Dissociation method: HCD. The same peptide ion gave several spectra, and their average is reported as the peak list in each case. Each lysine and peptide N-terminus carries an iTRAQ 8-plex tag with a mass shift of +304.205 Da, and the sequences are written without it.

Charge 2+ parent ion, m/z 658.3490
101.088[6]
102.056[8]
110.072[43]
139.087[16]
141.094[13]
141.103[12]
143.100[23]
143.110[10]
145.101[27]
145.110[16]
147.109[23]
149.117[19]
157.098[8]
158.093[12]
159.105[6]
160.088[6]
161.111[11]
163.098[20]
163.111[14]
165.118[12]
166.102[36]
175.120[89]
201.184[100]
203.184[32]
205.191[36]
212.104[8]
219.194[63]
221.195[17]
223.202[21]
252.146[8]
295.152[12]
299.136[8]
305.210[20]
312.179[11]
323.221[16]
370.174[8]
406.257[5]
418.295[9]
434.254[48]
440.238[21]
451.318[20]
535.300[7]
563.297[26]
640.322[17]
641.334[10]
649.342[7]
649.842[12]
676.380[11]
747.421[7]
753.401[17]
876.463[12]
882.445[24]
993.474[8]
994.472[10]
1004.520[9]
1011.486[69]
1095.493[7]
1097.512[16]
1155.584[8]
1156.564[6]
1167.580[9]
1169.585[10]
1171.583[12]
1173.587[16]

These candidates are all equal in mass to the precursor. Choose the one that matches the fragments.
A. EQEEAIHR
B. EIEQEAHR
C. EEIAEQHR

C. b and y ion matches: 5 for A, 7 for B and 12 for C.

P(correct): 99%
Fragment matches: E immonium at 102.056; H immonium at 110.072; y1-NH3 at 158.093; y1 at 175.120; y2-NH3 at 295.152; cleaved tag at 305.210; y2 at 312.179; a1 at 406.257; b1 at 434.254; y3 at 440.238; a2 at 535.300; b2 at 563.297; y5 at 640.322; y5 M+1 at 641.334; precursor-H2O 2+ at 649.342; precursor-NH3 2+ at 649.842; b3 at 676.380; b4 at 747.421; y6 at 753.401; b5 at 876.463; y7 at 882.445; b6 at 1004.520